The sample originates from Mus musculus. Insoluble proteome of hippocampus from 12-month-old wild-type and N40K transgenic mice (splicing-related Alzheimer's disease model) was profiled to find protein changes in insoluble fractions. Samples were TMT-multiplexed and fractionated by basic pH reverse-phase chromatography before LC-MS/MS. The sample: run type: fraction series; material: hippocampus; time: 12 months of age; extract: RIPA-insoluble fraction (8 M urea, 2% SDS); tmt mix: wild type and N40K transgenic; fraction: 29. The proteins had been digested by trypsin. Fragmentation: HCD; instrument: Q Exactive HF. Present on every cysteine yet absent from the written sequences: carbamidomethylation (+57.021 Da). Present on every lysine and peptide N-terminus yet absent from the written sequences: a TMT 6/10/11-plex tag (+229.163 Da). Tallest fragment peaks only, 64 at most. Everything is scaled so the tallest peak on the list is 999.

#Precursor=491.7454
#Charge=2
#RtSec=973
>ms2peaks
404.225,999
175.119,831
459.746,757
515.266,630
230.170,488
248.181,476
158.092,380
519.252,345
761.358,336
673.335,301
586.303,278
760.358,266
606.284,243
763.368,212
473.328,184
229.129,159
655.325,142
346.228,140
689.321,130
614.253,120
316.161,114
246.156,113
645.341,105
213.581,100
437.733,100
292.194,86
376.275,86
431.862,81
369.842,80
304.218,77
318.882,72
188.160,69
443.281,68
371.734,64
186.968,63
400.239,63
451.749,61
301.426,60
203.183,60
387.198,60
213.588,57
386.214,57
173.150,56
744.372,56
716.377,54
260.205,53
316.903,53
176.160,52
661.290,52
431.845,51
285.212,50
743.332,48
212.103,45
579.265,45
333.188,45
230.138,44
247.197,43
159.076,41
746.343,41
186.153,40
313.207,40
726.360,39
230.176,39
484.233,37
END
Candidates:
1. M(+15.99)SDASAR: 0.99
Modifications: oxidation on M1 | Formula: C35[13C]4H68N11[15N]O15S | Calculated mass: 981.4752 Da | Mass error: +1.0 ppm | Intensity explained: 59% | Species: Mus musculus | Neutral mass: 981.476 Da | Order taken from the database: none
Peak labels:
m/z 158.092: y1-NH3
m/z 175.119: y1
m/z 229.129: y2-NH3
m/z 230.170: cleaved tag
m/z 246.156: y2
m/z 316.161: y3-NH3
m/z 333.188: y3
m/z 386.214: y4-H2O
m/z 387.198: y4-NH3
m/z 400.239: b2-CH4SO
m/z 404.225: y4
m/z 459.746: p-CH4SO++
m/z 515.266: b3-CH4SO
m/z 519.252: y5
m/z 579.265: b3
m/z 586.303: b4-CH4SO
m/z 606.284: y6
m/z 673.335: b5-CH4SO
m/z 744.372: b6-CH4SO